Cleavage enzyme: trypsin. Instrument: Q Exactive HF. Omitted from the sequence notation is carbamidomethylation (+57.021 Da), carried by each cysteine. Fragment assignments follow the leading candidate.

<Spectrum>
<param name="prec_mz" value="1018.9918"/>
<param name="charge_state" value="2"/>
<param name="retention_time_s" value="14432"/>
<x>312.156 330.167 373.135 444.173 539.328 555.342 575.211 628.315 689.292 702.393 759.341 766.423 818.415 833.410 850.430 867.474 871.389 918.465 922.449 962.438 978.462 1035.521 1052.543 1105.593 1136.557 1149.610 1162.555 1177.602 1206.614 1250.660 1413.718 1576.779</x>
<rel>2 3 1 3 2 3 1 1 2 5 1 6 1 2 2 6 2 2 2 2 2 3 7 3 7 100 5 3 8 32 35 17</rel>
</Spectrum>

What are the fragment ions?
{"y10": 1149.61, "y12": 1413.72, "y11": 1250.66, "y13": 1576.78, "y9": 1052.54, "y6": 766.42, "y7": 867.47, "y9-NH3": 1035.52, "b3": 330.17, "b3-H2O": 312.16}

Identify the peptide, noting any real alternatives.
  ESLMYYTPGQTPSLFFR [near certain, 99%]

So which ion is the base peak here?
Peak m/z 1149.610 -> y10: the last 10 residues (PGQTPSLFFR), charge 1+.